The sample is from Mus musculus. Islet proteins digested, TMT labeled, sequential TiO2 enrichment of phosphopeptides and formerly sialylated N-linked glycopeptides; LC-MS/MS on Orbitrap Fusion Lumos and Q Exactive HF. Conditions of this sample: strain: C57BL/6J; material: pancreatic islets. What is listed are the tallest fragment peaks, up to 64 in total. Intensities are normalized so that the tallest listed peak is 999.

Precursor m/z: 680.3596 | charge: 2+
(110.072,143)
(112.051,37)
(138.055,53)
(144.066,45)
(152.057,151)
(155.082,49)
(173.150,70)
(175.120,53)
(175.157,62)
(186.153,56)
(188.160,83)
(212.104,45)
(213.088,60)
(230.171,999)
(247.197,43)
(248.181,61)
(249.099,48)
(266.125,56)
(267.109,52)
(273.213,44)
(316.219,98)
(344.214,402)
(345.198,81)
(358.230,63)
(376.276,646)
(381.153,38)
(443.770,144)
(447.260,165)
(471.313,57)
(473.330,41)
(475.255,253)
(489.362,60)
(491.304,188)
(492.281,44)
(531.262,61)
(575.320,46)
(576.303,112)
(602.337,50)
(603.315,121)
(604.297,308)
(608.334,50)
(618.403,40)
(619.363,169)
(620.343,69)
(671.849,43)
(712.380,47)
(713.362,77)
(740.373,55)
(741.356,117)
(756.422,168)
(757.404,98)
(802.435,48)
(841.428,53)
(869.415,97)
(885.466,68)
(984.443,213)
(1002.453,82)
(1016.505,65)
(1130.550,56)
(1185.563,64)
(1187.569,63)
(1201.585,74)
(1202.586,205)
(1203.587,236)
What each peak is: 110.072 = imm H | 230.171 = intact tag | 266.125 = int(HQ) | 267.109 = int(Q(deam)H) | 316.219 = a1 | 344.214 = b1 | 376.276 = y1 | 381.153 = int(HQN(deam)) | 447.260 = a2 | 475.255 = b2 | 491.304 = y2 | 576.303 = a3 | 602.337 = y3-NH3 | 604.297 = b3 | 619.363 = y3 | 671.849 = precursor-NH3²⁺ | 713.362 = a4 | 741.356 = b4 | 756.422 = y4 | 841.428 = a5 | 869.415 = b5 | 885.466 = y5 | 984.443 = b6 | 1016.505 = y6
Likeliest peptide: (tmt)-NMQ(deam)HQN(deam)K(tmt) - 85% / (tmt)-NMQHQ(deam)N(deam)K(tmt) - 10%
Mods: a TMT 6/10/11-plex tag on the N-terminus, deamidation on Q3, deamidation on N6 and a TMT 6/10/11-plex tag on K7
Formula: C51[13C]8H96N14[15N]2O18S
Calculated mass: 1358.7018 Da
Source protein: Transmembrane and coiled-coil domain-containing protein 3 (Tmco3, Q8BH01)
Residues: 169-175
Observed mass: 1358.705 Da
Order taken from the database: none